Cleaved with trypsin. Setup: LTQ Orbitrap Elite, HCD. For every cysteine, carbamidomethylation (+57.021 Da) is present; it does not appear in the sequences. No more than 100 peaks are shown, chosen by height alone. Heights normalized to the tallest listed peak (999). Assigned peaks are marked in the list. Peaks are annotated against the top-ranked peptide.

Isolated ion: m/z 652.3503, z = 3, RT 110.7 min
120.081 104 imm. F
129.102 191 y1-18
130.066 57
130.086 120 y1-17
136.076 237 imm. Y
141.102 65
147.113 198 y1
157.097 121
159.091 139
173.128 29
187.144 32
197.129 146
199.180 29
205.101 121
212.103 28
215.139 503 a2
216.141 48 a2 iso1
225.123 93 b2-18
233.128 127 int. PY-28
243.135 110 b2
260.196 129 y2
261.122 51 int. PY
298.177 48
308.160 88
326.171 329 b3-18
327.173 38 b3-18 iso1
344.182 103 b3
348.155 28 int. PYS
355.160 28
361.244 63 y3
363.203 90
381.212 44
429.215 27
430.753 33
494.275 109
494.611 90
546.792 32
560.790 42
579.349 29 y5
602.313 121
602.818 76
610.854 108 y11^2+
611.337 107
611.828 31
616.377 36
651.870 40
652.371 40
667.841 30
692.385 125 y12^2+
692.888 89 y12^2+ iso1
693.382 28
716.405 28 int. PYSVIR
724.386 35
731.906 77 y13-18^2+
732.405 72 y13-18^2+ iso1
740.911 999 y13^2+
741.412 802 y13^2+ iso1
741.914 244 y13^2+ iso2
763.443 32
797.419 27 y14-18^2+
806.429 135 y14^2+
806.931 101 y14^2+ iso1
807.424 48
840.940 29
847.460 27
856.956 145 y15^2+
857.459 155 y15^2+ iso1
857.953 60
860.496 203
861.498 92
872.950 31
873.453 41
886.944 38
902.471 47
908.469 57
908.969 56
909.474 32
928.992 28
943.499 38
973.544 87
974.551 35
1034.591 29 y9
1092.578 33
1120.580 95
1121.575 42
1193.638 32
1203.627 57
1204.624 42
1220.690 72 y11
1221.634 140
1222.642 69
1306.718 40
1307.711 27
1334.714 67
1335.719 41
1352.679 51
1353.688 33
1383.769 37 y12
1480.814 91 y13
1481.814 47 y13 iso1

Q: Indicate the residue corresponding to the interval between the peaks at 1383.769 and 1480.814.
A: Taking the difference yields 97.045, in agreement with proline (P), residue mass 97.053.

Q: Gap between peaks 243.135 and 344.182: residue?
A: Gap 101.047: threonine (T), residue mass 101.048.

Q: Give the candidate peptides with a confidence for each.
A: ELTMPYSVIRGEAFTLK
Certainty: 99%
Competing matches: none close